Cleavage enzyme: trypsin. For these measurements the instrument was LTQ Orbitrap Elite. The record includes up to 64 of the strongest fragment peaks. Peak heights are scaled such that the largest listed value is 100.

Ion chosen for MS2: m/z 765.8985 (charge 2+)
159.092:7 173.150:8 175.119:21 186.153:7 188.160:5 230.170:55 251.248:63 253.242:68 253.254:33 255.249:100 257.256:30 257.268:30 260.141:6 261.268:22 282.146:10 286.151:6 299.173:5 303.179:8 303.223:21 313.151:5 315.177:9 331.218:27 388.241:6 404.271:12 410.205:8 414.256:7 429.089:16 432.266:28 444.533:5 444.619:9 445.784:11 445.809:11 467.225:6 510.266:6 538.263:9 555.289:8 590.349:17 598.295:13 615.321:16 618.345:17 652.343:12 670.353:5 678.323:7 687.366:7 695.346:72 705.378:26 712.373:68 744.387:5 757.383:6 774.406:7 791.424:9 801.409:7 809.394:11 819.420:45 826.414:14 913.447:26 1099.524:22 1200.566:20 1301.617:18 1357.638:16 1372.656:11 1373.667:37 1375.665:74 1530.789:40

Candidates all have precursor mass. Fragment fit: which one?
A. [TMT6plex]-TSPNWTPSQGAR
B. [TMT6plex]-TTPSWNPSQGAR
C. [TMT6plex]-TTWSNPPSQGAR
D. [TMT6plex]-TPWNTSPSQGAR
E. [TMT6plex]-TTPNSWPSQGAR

Choose C, [TMT6plex]-TTWSNPPSQGAR.

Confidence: 99%
Fragment annotation:
ion	m/z
y7-17	695.35
y7	712.37
intact tag	230.17
b5	819.42
p	1530.79
b2	432.27
b1	331.22
b4	705.38
y9	913.45
y10	1099.52
a1	303.22
y1	175.12
y11	1200.57
a3	590.35
b3	618.35
y6	615.32
y8	826.41
y6-17	598.30
a2	404.27
y8-17	809.39
PPS internal	282.15
a5	791.42
PPSQGA internal	538.26
PPSQ internal	410.21
y3	303.18
b5-18	801.41
immonium W	159.09
b4-18	687.37
b2-18	414.26
y3-17	286.15
p-17^2	757.38
PPSQG internal	467.23
PSQ internal	313.15